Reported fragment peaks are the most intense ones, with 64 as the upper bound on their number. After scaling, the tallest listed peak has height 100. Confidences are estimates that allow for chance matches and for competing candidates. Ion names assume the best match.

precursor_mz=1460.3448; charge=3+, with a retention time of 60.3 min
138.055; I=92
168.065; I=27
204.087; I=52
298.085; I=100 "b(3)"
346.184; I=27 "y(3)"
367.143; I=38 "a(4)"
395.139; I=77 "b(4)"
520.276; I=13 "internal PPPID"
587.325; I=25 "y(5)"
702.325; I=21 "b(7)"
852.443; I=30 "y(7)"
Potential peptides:
1. C[Pyro-carbamidomethyl]GPPPPIDNGDITTFPSPAYPPGSTVEYQC[Carbamidomethyl]QSLHQLQGNR (35%)
2. something else (65%)

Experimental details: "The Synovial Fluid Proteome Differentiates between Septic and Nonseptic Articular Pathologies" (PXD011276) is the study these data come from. Taxonomy: Equus caballus. Protease: trypsin. Instrument for these spectra: Q Exactive.